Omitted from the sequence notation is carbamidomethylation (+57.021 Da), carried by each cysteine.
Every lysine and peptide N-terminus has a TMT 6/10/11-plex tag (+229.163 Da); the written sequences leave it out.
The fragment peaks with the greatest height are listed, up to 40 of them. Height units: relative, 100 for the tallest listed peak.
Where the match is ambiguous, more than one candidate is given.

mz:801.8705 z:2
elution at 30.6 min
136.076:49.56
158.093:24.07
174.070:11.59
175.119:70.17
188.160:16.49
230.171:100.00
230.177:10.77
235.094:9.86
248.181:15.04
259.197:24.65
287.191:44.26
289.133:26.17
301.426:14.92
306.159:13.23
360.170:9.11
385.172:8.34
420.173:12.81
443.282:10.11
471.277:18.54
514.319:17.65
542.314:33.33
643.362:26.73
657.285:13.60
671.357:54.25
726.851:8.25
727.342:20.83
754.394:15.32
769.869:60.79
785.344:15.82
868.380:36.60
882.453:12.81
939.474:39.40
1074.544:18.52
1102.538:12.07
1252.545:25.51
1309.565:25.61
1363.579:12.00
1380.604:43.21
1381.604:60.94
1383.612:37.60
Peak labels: 230.171 = tag ion; 175.119 = y1; 769.869 = precursor-CH4SO++; 671.357 = b5; 136.076 = imm(Y); 287.191 = b1; 939.474 = b8-CH4SO; 868.380 = y7-CH4SO; 542.314 = b4; 643.362 = a5; 289.133 = y2-NH3; 1252.545 = y11-CH4SO; 259.197 = a1; 158.093 = y1-NH3; 471.277 = b3; 514.319 = a4; 785.344 = y6; 754.394 = b6-CH4SO; 657.285 = y5; 306.159 = y2; 420.173 = y3-NH3; 882.453 = b7-CH4SO; 1102.538 = b9-CH4SO; 443.282 = a3; 385.172 = int(PSAE)
Peptide candidates:
  GPSAEM[Oxidation]QGYMMR [confident]
Modifications: oxidation on M6 | Precursor mass error: +3.8 ppm | Matched intensity: 71% | Bonds covered: 8 of 11 | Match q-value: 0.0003

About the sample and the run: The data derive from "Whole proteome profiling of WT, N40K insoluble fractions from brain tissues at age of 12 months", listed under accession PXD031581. Sample from Mus musculus. Sample details: run type: fraction series; material: hippocampus; time: 12 months of age; extract: RIPA-insoluble fraction (8 M urea, 2% SDS); tmt mix: wild type and N40K transgenic; fraction: 32. Peptides were generated by digestion with trypsin. Fragmentation by HCD; spectra measured on Q Exactive HF.